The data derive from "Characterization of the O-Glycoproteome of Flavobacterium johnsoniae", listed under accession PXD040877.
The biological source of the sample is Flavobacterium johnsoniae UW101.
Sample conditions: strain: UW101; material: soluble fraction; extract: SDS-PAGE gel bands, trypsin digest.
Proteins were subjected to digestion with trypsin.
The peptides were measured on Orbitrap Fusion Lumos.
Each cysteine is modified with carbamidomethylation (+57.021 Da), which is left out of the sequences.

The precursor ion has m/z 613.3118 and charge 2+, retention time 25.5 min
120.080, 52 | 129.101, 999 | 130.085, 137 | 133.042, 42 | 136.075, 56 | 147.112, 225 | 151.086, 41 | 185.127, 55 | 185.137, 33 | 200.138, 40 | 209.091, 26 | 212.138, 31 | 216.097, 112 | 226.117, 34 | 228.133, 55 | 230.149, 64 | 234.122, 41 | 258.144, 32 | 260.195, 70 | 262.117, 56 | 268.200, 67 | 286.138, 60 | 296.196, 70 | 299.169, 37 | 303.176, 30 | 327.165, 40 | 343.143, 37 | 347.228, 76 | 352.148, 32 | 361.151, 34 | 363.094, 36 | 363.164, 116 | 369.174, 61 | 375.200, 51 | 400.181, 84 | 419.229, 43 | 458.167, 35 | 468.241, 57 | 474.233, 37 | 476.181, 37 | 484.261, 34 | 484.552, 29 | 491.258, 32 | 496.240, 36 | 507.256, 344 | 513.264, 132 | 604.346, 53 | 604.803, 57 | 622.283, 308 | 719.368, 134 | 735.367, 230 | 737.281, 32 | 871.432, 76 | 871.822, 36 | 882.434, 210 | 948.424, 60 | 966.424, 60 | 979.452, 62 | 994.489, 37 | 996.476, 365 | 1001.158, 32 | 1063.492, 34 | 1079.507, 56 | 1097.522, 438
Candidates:
1. KTNFIDCSLK | firm
PTMs: only the fixed ones | Chemical formula: C53H88N14O17S | Error: -6.7 ppm | Backbone bonds with an ion: 9 of 9 | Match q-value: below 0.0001 | Protein match: Pentapeptide repeat protein (Fjoh_0182, A5FNJ8) | Species: Flavobacterium johnsoniae | Order taken from the database: none
Annotation: y1 at 147.112, y2 at 260.195, y3 at 347.228, y4 at 507.256, y5 at 622.283, y6 at 735.367, y7 at 882.434, y8 at 996.476, y9 at 1097.522, b2 at 230.149, b4 at 491.258, b5 at 604.346, b6 at 719.368, b8 at 966.424, b9 at 1079.507, y1-H2O at 129.101, y1-NH3 at 130.085, y8-NH3 at 979.452, b2-H2O at 212.138, b3-NH3 at 327.165, b4-NH3 at 474.233, b8-H2O at 948.424, prec-NH3^2+ at 604.803, internal TN at 216.097, internal NF-CO at 234.122, internal NF at 262.117, internal CSL-H2O at 343.143, internal CSL at 361.151, internal DCS at 363.094, internal TNF at 363.164, internal NFI at 375.200, internal IDCS at 476.181, imm(F) at 120.080, imm(C(cam)) at 133.042